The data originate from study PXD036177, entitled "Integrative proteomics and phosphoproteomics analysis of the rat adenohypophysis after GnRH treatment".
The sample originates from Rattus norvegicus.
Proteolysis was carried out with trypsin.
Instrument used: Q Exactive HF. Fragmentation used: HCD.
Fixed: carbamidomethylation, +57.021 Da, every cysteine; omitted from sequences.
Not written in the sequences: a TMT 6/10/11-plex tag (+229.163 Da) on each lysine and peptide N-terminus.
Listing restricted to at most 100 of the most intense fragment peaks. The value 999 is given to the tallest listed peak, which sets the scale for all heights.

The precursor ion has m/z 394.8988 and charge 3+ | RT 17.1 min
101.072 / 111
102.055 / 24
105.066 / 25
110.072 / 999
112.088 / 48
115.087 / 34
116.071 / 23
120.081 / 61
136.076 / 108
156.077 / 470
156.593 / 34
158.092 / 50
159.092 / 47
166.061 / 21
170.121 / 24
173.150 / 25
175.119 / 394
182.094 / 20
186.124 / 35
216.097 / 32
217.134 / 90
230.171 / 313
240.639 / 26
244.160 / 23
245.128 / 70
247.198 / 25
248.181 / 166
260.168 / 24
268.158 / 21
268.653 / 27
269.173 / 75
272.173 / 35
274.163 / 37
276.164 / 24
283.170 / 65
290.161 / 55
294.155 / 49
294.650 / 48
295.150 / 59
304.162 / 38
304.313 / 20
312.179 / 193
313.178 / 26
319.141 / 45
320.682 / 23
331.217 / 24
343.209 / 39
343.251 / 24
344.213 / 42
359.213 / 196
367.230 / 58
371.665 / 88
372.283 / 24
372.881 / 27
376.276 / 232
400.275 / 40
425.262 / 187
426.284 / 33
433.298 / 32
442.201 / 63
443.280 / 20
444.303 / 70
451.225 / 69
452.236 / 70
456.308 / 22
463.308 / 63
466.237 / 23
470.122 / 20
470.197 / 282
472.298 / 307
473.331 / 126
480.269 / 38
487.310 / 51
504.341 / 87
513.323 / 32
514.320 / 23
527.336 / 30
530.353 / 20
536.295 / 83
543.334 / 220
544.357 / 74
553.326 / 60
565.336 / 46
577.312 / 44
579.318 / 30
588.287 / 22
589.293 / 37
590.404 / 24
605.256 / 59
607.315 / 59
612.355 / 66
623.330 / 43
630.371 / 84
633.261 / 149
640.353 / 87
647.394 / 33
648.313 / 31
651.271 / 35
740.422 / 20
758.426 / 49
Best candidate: ELASQIHR
Reliability: 99%
Modifications: only the fixed ones
Molecular formula: C48[13C]4H88N15[15N]O15
Theoretical neutral mass: 1181.6720 Da
Error: +2.2 ppm
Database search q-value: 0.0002
Measured neutral mass: 1181.675 Da
Fragment assignments: y1 at 175.119, y2 at 312.179, y2 2+ at 156.593, y3 at 425.262, y4 at 553.326, y5 at 640.353, y5 2+ at 320.682, b1 at 359.213, b2 at 472.298, b3 at 543.334, b4 at 630.371, b5 at 758.426, y1-NH3 at 158.092, y2-NH3 at 295.150, y4-NH3 at 536.295, y4-NH3 2+ at 268.653, y5-NH3 at 623.330, b4-H2O at 612.355, b5-H2O at 740.422, a1 at 331.217, a2 at 444.303, int SQ at 216.097, immonium Q at 101.072, immonium E at 102.055, immonium H at 110.072, immonium R-NH3 at 112.088, cleaved tag at 230.171